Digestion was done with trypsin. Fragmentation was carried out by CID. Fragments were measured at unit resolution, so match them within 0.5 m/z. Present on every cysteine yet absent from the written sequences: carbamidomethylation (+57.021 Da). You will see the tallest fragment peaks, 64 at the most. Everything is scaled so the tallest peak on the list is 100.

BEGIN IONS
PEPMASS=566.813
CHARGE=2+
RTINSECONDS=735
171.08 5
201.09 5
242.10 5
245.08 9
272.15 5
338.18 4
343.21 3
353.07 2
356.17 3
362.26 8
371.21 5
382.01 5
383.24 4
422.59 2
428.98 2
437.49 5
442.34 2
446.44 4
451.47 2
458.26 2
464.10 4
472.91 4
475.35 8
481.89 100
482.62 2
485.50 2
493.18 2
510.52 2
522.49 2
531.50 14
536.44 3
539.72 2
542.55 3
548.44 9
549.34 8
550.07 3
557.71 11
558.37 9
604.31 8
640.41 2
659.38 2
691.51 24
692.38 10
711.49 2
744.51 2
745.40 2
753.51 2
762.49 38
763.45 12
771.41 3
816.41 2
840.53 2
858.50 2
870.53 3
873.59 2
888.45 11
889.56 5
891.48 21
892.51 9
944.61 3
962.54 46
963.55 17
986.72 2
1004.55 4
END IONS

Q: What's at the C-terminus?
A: K (lysine).

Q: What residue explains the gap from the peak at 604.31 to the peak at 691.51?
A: Between the peaks lies a gap of 87.20, matching serine (S), for which the residue mass is 87.03.

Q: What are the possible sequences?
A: AVAEASELSKK
Conf.: high

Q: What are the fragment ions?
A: y9++ (481.89), y9 (962.54), y7 (762.49), y6 (691.51), y8 (891.48), y9 13C (963.55), y10++ (531.50), y7 13C (763.45), precursor-H2O++ (557.71), y6 13C (692.38), y8 13C (892.51), y4 (475.35), y3 (362.26), y5 (604.31), b3 (242.10), b4 (371.21), b2 (171.08), y8++ (446.44), a4 (343.21), y9-H2O (944.61), b8 (771.41), b9 (858.50), b5 (442.34), b9-H2O (840.53), b7-H2O (640.41), y7-NH3 (745.40)

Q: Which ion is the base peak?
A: m/z 481.89 corresponds to y9++, i.e. the last 9 residues (AEASELSKK), charge 2+.

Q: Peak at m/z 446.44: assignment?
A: The ion observed at m/z 446.44 is y8++. It represents the last 8 residues (EASELSKK), charge 2+.